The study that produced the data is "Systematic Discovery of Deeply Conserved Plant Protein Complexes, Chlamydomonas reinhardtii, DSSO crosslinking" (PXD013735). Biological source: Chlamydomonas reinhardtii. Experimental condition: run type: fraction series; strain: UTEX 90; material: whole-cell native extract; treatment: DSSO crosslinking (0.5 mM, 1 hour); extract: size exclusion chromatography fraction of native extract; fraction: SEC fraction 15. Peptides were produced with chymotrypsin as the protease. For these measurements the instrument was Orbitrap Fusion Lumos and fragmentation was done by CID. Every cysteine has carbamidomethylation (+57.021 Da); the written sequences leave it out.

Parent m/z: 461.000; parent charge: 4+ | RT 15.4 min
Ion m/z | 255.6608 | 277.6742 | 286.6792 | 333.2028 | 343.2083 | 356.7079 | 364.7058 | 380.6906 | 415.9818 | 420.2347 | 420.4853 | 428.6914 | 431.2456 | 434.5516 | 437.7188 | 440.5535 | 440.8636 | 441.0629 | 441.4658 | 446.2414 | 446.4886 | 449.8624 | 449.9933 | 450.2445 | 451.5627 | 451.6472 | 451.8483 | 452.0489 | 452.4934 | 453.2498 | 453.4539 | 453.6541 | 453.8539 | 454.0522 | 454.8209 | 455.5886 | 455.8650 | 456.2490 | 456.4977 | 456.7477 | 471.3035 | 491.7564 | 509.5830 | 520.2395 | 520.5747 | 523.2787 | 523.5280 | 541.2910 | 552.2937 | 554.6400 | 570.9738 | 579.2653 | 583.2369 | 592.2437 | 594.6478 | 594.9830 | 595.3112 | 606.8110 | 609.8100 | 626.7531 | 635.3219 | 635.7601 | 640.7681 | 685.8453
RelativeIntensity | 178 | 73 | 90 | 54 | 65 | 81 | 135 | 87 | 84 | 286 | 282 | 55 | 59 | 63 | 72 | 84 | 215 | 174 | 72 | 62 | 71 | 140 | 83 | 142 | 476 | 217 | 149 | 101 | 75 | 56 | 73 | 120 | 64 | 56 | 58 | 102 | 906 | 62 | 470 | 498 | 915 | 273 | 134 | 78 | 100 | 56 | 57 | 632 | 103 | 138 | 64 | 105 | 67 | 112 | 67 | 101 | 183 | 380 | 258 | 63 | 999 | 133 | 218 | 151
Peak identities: 491.76 -> y8²⁺; 541.29 -> y9²⁺ +V; 606.81 -> y10²⁺ +M; 635.32 -> y11²⁺ +G; 685.85 -> y12²⁺ +T; 343.21 -> b3 +RVS; 471.30 -> b4 +K; 286.68 -> b5²⁺ +T; 277.67 -> b5-H2O²⁺; 456.50 -> p-H2O⁴⁺; 456.75 -> p-NH3⁴⁺
Peptide: RVSKTGMVSRTQTRAY
Est. probability: 90%
Not ruled out: none
PTMs: none | Monoisotopic mass: 1839.9737 Da | Matched intensity: 39% | Protein match: Uncharacterized protein (CHLRE_06g264700v5, A8HWY0) | Residues: 233-248 | Neutral mass: 1839.971 Da